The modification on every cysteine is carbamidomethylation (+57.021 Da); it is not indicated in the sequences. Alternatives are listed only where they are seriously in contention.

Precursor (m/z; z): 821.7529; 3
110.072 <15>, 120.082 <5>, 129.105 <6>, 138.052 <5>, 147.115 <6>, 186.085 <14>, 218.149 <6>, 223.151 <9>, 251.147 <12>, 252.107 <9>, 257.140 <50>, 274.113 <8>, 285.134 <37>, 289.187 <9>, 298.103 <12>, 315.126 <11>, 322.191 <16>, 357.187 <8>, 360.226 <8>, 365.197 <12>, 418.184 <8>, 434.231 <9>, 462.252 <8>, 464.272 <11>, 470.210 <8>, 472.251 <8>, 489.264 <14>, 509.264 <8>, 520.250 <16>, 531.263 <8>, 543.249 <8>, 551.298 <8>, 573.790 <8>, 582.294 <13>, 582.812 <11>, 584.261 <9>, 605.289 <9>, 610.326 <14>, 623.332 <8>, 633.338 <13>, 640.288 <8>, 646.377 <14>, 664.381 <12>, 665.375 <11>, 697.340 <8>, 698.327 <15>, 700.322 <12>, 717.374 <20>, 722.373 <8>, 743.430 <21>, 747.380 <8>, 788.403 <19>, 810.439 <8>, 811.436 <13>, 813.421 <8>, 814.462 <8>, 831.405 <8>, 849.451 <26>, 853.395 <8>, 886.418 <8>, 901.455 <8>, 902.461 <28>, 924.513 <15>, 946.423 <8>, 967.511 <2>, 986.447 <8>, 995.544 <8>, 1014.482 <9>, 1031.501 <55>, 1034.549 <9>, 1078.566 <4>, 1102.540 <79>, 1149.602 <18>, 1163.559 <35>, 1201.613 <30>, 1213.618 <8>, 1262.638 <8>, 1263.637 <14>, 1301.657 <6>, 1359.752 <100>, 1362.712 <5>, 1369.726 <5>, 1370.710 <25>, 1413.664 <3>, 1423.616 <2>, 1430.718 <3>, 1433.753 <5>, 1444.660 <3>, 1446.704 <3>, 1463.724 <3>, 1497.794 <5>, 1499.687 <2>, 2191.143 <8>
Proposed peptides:
1. LHNVSLGQGQEVVAENALDEAAAK - firm
PTMs: none | Mass error: -1.3 ppm | Bond coverage: 18 of 23 | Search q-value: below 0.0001 | Neutral mass: 2462.237 Da | Order taken from the database: L1-H2, V4-S5, G7-Q8, G9-Q10, L18-D19
Marked peaks: 147.115 = y1 | 218.149 = y2 | 289.187 = y3 | 360.226 = y4 | 489.264 = y5 | 717.374 = y7 | 788.403 = y8 | 902.461 = y9 | 1031.501 = y10 | 1102.540 = y11 | 1201.613 = y12 | 251.147 = b2 | 365.197 = b3 | 551.298 = b5 | 664.381 = b6 | 849.451 = b8 | 1034.549 = b10 | 1163.559 = b11 | 582.294 = b11²⁺ | 1262.638 = b12 | 1014.482 = y10-NH3 | 543.249 = y11-NH3²⁺ | 646.377 = b6-H2O | 509.264 = b10-NH3²⁺ | 573.790 = b11-NH3²⁺ | 223.151 = a2 | 110.072 = H immonium

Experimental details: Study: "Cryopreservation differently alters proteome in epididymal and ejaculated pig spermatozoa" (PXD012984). The sample under study is from Sus scrofa domesticus. The sample: material: spermatozoa. Protease used: trypsin. Mass spectrometer: TripleTOF 5600.